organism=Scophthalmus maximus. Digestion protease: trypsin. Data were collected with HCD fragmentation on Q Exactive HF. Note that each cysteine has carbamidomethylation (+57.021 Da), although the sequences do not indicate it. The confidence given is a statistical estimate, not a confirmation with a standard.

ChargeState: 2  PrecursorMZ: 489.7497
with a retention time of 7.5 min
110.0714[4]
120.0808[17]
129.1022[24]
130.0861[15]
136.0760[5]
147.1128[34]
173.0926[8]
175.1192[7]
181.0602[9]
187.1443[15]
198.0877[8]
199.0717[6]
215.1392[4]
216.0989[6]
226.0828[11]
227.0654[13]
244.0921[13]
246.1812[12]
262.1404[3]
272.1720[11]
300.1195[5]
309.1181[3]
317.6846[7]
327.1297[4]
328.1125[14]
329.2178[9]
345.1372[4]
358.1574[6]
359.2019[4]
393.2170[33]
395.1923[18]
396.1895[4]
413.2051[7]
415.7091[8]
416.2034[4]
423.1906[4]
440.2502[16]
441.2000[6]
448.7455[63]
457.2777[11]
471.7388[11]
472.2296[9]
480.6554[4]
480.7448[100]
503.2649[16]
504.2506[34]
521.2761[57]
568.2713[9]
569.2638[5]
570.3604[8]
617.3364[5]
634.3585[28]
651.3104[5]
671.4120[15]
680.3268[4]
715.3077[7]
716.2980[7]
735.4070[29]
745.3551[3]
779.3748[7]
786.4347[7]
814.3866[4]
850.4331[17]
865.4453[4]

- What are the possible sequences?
  QDTLQM[Oxidation]VK
Est. probability: 99%

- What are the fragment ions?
  129.1022 [y1-H2O]; 130.0861 [y1-NH3]; 147.1128 [y1]; 187.1443 [int TL-CO]; 215.1392 [int TL]; 216.0989 [a2]; 226.0828 [b2-H2O]; 227.0654 [b2-NH3]; 244.0921 [b2]; 246.1812 [y2]; 317.6846 [y5^2+]; 327.1297 [b3-H2O]; 328.1125 [b3-NH3]; 329.2178 [y3-CH4SO]; 345.1372 [b3]; 359.2019 [y6-H2O^2+]; 393.2170 [y3]; 441.2000 [b4-NH3]; 457.2777 [y4-CH4SO]; 480.7448 [prec-H2O^2+]; 503.2649 [y4-H2O]; 504.2506 [y4-NH3]; 521.2761 [y4]; 568.2713 [b5-H2O]; 570.3604 [y5-CH4SO]; 617.3364 [y5-NH3]; 634.3585 [y5]; 671.4120 [y6-CH4SO]; 715.3077 [b6-H2O]; 716.2980 [b6-NH3]; 735.4070 [y6]; 786.4347 [y7-CH4SO]; 850.4331 [y7]

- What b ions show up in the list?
  b2 and b3.

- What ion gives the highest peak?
  m/z 480.7448, ion prec-H2O^2+, the whole peptide after loss of water.

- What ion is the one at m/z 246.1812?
  Peak at m/z 246.1812, assigned y2: the last 2 residues (VK), charge 1+.